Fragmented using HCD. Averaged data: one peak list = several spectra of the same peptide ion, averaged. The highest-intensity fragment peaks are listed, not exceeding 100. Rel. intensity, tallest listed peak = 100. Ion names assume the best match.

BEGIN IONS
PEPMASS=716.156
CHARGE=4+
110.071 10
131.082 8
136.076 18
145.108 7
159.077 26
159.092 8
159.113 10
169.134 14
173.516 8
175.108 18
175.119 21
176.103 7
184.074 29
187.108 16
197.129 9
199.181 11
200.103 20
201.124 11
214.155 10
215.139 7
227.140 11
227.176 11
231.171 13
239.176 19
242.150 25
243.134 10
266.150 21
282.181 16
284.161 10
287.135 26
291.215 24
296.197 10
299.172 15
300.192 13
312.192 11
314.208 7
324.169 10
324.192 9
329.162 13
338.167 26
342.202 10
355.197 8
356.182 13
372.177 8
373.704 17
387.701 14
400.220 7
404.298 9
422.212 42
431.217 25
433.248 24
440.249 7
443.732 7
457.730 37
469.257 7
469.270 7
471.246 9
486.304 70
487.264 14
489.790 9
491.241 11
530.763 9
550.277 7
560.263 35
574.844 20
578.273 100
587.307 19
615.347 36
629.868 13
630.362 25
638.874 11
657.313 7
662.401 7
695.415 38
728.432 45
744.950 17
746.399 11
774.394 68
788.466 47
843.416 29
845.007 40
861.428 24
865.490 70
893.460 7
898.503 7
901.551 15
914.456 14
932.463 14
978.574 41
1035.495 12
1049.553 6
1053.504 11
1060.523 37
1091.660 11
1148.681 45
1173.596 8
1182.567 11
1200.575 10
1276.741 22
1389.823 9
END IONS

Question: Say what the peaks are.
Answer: 110.071: immonium H | 131.082: SA-28 internal | 145.108: intact tag | 159.077: SA internal | 159.113: VS-28 internal | 169.134: PV-28 internal | 175.119: y1 | 187.108: VS internal | 197.129: PV internal | 199.181: LL-28 internal | 200.103: AQ internal | 201.124: LS internal | 214.155: QL-28 internal | 215.139: TL internal | 227.176: LL internal | 242.150: QL internal | 243.134: LE internal | 266.150: SPV-18 internal | 282.181: LSV-18 internal | 284.161: SPV internal | 287.135: SAQ internal | 296.197: LLS-18 internal | 299.172: y5-18^2 | 300.192: LSV internal | 312.192: PTL internal | 314.208: LLS internal | 355.197: PVSA internal | 400.220: SAQL internal | 433.248: y7^2 | 486.304: y4 | 489.790: y8^2 | 491.241: b3 | 550.277: a4 | 560.263: b4-18 | 574.844: y10^2 | 578.273: b4 | 615.347: y5 | 629.868: y11-18^2 | 630.362: y11-17^2 | 638.874: y11^2 | 657.313: b5-18 | 695.415: y12^2 | 728.432: y6 | 744.950: y13^2 | 746.399: a6 | 774.394: b6 | 788.466: y14^2 | 843.416: b7-18 | 845.007: y15^2 | 861.428: b7 | 865.490: y7 | 901.551: y16^2 | 914.456: b8-18 | 932.463: b8 | 978.574: y8 | 1060.523: b9 | 1091.660: y9 | 1148.681: y10 | 1276.741: y11 | 1389.823: y12

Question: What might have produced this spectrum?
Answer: (+144.10)-VSC(+57.02)SPVSAQLLSVLQGLLHLEPTLR, confident, 99%